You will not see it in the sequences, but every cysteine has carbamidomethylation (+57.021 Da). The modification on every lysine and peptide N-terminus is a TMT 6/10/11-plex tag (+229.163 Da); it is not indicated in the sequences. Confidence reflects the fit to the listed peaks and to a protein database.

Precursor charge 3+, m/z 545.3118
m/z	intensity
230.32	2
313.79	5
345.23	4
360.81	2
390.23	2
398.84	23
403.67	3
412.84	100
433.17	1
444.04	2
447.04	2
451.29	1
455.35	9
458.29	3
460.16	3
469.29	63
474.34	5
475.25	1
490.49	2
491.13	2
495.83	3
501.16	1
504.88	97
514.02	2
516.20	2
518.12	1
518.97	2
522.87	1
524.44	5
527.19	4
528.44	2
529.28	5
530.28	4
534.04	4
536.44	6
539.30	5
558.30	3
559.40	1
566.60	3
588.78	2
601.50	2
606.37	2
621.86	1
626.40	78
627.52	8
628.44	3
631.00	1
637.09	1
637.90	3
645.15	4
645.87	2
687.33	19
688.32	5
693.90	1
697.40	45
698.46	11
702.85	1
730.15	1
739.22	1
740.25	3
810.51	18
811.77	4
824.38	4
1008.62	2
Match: NVN[Deamidated]EHLAPALIGR (0.60); else N[Deamidated]VNEHLAPALIGR (0.35)
Localization is not certain.
Observed mass: 1632.914 Da
Ion assignments under the best match:
345.23 → y3
458.29 → y4
529.28 → y5
626.40 → y6
313.79 → y6²⁺
697.40 → y7
810.51 → y8
474.34 → y9²⁺
558.30 → b3
687.33 → b4
824.38 → b5
412.84 → b5²⁺
469.29 → b6²⁺
1008.62 → b7
504.88 → b7²⁺
588.78 → b9²⁺
495.83 → b7-H2O²⁺
559.40 → b3 13C
627.52 → y6 13C
688.32 → b4 13C
698.46 → y7 13C

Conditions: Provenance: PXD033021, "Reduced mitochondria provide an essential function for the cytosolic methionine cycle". The specimen is from Paratrimastix pyriformis. Experimental condition: material: cells; tmt channels: differential centrifugation subcellular fractions (LOPIT). Protease: trypsin. Run on Orbitrap Fusion, fragmented with CID. Low-resolution MS/MS; allow 0.5 m/z on fragment masses.